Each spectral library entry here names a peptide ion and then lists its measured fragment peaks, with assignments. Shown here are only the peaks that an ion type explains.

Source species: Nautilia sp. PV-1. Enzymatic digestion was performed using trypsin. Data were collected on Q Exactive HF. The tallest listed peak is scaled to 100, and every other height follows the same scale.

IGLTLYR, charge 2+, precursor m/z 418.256
136.08 5 imm Y
143.12 17 a2
171.11 14 b2
175.12 15 y1
272.16 3 int GLT
321.15 4 y2-NH3
338.18 5 y2
451.27 13 y3
552.31 44 y4
665.40 24 y5
704.41 5 y6-H2O
722.42 100 y6
Certainty: confident, 99%

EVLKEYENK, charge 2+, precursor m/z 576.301
129.10 100 y1-H2O
130.09 10 y1-NH3
201.12 54 a2
229.12 13 b2
261.16 22 y2
405.70 12 y6 2+
567.30 28 parent-H2O 2+
682.30 23 y5
810.40 23 y6
923.48 22 y7
Certainty: confident, 98%

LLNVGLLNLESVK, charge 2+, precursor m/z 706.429
129.10 10 y1-H2O
130.09 2 y1-NH3
143.12 10 int GL-CO
147.11 12 y1
171.11 2 int GL
186.12 34 int NV-CO
199.18 51 a2
200.14 3 int LN-CO
214.12 18 int NV
227.18 36 b2
228.13 15 int LN
271.14 7 int NVG
327.20 2 int LNV
333.21 14 y3
341.22 57 b3
384.22 6 int LNVG
398.24 2 int GLLN
412.29 7 a4
440.28 6 b4
462.25 10 y4
469.31 2 a5
480.28 9 b5-NH3
497.31 6 b5
575.34 4 y5
610.39 2 b6
689.38 20 y6
784.45 2 y7-H2O
802.47 33 y7
915.55 14 y8
972.57 100 y9
1071.64 23 y10
1168.65 6 y11-NH3
1185.68 31 y11
Certainty: confident, 99%

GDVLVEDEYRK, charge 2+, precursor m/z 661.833
129.10 16 y1-H2O
147.11 9 y1
272.12 84 b3
385.21 34 b4
469.73 14 y7 2+
595.32 26 y4
710.35 33 y5
839.39 93 y6
938.46 100 y7
1051.54 17 y8
Certainty: confident, 99%